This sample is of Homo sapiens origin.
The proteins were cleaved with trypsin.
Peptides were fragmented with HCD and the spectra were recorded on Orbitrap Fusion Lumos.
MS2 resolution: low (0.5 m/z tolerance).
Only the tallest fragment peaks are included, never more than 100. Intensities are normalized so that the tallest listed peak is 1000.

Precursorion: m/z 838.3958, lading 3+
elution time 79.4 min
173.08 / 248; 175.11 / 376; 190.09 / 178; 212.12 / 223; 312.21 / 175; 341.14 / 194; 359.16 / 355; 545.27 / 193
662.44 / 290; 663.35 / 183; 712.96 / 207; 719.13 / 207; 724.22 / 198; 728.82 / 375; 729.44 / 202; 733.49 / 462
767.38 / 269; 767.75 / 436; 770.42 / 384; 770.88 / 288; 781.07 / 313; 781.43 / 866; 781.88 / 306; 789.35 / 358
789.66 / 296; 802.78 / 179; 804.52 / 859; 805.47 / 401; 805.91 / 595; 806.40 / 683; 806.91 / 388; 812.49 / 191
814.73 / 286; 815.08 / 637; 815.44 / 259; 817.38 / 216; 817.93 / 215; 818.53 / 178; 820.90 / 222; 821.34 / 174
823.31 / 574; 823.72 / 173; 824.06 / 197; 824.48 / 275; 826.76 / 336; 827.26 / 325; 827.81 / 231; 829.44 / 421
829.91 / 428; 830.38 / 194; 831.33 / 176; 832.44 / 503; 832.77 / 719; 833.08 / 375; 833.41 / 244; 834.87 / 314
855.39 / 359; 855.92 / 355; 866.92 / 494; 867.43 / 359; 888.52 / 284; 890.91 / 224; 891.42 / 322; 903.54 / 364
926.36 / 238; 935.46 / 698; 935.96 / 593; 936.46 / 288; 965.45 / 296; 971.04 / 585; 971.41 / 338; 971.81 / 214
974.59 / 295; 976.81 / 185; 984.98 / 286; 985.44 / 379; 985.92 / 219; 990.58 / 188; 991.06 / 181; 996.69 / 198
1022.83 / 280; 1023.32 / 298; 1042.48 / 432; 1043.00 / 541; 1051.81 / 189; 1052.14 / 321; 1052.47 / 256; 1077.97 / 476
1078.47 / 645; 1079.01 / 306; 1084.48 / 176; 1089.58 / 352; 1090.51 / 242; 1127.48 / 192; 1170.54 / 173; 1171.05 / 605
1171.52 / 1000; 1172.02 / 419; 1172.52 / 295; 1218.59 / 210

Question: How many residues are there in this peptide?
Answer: 23 residues in total.

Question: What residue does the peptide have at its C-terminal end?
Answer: The residue is arginine (R).

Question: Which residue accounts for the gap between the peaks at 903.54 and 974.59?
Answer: Peak-to-peak difference 71.05; matches alanine (A), residue mass 71.04.

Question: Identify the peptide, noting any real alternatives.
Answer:
1. ATGEADVHFETHEDAVAAMLKDR | almost certain

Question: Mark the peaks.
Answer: 173.08 (b2) | 175.11 (y1) | 212.12 (b3-H2O) | 341.14 (b4-H2O) | 359.16 (b4) | 545.27 (b6) | 662.44 (y5) | 712.96 (b13^2) | 728.82 (y13^2) | 733.49 (y6) | 770.42 (b14^2) | 781.43 (b8) | 804.52 (y7) | 805.47 (y7 13C) | 805.91 (b15^2) | 815.08 (y22^3) | 832.77 (parent-H2O^3) | 855.39 (b16^2) | 866.92 (y15^2) | 890.91 (b17^2) | 903.54 (y8) | 926.36 (b18^2 or y16-H2O^2) | 935.46 (y16^2) | 974.59 (y9) | 985.44 (y17^2) | 1042.48 (y18^2) | 1078.47 (y19^2) | 1089.58 (y10) | 1090.51 (y10 13C) | 1171.52 (y21^2) | 1218.59 (y11)

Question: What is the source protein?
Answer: G-rich sequence factor 1 (GRSF1, Q12849), residues 439 to 461.

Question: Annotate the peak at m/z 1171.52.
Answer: Peak m/z 1171.52 -> y21^2: the last 21 residues (GEADVHFETHEDAVAAMLKDR), charge 2+.

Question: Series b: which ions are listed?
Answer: b2, b4, b6, b8, b13, b14, b15, b16 and b17.